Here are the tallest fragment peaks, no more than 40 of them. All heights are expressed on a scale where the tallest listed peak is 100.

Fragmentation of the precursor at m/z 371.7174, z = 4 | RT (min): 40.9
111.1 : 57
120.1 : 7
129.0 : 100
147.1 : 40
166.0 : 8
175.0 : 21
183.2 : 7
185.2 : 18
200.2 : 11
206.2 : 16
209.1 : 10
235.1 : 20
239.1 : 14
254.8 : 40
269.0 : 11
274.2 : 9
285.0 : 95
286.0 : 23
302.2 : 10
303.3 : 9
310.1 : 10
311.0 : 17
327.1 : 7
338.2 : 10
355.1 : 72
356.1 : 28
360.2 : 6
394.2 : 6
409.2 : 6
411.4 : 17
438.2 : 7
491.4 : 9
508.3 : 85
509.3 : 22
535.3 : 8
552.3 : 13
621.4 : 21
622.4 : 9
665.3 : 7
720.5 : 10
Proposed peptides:
  VTHAQNIVLPHVR (99%)
Mods: none; Precursor mass error: -1.0 ppm; Share of listed intensity explained: 32%; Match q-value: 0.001; Observed mass: 1482.840 Da
Annotation:
111.1 : 57 none
120.1 : 7 none
129.0 : 100 none
147.1 : 40 none
166.0 : 8 none
175.0 : 21 y1
183.2 : 7 b2-H2O
185.2 : 18 none
200.2 : 11 none
206.2 : 16 y3++
209.1 : 10 none
235.1 : 20 none
239.1 : 14 none
254.8 : 40 y4++
269.0 : 11 none
274.2 : 9 y2
285.0 : 95 none
286.0 : 23 none
302.2 : 10 none
303.3 : 9 none
310.1 : 10 none
311.0 : 17 none
327.1 : 7 none
338.2 : 10 b3
355.1 : 72 none
356.1 : 28 none
360.2 : 6 none
394.2 : 6 y3-NH3
409.2 : 6 b4
411.4 : 17 y3
438.2 : 7 none
491.4 : 9 y4-NH3
508.3 : 85 y4
509.3 : 22 y4 13C
535.3 : 8 none
552.3 : 13 none
621.4 : 21 y5
622.4 : 9 y5 13C
665.3 : 7 none
720.5 : 10 y6

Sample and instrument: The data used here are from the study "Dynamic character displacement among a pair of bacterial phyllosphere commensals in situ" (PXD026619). Organisms in this study: Rhizobium sp. Leaf68 and Sphingomonas sp. Leaf257. enzyme=trypsin. The instrument was Orbitrap Fusion, and the fragmentation method was HCD. Expect fragment mass errors of up to 0.5 m/z.